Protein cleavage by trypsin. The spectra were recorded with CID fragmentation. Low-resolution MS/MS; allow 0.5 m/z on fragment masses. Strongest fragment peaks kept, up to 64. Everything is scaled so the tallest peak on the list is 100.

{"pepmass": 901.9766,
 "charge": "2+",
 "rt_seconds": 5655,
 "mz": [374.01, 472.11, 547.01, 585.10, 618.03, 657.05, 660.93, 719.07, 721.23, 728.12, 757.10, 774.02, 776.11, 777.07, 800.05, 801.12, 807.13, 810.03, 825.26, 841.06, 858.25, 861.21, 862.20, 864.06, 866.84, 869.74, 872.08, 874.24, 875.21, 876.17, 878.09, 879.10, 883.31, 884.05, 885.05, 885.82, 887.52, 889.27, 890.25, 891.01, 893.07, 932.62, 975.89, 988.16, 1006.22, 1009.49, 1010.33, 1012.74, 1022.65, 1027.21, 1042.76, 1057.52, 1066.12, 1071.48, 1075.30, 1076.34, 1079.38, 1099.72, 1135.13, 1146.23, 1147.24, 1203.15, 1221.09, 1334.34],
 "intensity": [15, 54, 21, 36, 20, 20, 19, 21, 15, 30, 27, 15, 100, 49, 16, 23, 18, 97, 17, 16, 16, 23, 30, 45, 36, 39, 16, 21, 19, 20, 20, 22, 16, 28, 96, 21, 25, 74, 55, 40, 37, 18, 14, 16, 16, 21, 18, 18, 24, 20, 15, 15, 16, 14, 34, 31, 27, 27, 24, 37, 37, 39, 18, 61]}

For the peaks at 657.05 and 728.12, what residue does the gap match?
The residue mass of alanine (A) is 71.04, which matches the gap of 71.07.

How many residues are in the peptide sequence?
The peptide is 17 residues long.

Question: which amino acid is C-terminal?
Arginine, written R.

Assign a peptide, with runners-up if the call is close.
PSPEFVASVLGTWLSGR - 0.99

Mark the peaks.
618.03 -> y5 | 657.05 -> b6 | 719.07 -> y6 | 728.12 -> b7 | 776.11 -> y7 | 777.07 -> y7 M+1 | 810.03 -> y15^2 | 889.27 -> y8 | 890.25 -> y8 M+1 | 893.07 -> parent-H2O^2 | 1027.21 -> b10 | 1075.30 -> y10 | 1146.23 -> y11